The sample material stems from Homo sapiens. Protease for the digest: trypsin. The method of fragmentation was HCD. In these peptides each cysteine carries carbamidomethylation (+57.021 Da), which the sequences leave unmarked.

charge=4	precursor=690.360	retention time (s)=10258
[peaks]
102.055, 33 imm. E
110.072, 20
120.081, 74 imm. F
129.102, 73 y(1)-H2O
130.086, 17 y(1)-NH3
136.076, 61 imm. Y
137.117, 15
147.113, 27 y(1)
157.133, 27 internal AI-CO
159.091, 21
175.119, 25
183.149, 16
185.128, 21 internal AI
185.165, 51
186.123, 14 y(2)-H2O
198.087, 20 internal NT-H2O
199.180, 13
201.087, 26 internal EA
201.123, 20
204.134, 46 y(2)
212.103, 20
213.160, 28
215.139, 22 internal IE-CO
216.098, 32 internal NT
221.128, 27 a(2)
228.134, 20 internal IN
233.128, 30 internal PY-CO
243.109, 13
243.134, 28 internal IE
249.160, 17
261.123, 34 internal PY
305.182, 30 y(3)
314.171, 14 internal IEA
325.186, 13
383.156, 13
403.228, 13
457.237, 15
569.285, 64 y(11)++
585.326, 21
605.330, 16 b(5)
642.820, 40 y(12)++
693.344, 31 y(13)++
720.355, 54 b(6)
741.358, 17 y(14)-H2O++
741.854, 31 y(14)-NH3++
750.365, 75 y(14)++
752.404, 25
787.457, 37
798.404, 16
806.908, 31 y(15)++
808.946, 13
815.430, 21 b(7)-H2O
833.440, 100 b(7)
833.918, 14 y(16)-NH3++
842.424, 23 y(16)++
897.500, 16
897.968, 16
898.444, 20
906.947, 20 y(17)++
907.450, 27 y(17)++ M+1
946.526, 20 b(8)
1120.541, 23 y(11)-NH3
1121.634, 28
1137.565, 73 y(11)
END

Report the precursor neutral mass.
Neutral mass: 2757.411 Da; formula: (m/z − 1.00728) × 4.

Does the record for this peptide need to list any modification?
Nope.

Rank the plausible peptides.
FTKVEDIIEAINTFPYRGGSTNTGK
Estimated probability: 0.99

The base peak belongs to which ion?
That's b(7) at m/z 833.440, in other words the first 7 residues (FTKVEDI), charge 1+.